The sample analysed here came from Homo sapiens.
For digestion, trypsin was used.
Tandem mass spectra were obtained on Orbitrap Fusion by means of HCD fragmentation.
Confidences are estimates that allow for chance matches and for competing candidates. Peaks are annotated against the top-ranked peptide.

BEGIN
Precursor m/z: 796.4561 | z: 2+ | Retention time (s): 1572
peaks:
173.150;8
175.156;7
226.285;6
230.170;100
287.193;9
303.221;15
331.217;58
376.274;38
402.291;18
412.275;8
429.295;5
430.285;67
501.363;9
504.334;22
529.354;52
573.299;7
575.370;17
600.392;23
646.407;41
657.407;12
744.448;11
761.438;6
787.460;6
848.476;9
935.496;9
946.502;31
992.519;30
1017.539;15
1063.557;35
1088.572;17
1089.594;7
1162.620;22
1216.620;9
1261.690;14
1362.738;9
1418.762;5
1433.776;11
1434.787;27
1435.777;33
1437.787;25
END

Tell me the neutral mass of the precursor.
1590.898 Da. Working: subtract the proton mass 1.00728 from the m/z, then multiply by 2.

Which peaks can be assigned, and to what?
230.170 [tag ion], 303.221 [a1], 331.217 [b1], 376.274 [y1], 402.291 [a2], 412.275 [b2-H2O], 430.285 [b2], 501.363 [a3], 504.334 [y2], 529.354 [b3], 573.299 [y10-NH3++], 575.370 [y3], 600.392 [b4], 646.407 [y4], 657.407 [b5], 744.448 [b6], 761.438 [y5], 935.496 [y7], 946.502 [b8], 992.519 [y8], 1017.539 [b9], 1063.557 [y9], 1088.572 [b10], 1162.620 [y10], 1261.690 [y11]

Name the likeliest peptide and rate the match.
[+229.1629]-TVVAGSSDAAQK[+229.1629] (99%)

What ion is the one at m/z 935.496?
For m/z 935.496, the assignment is y7: the last 7 residues (SSDAAQK), charge 1+.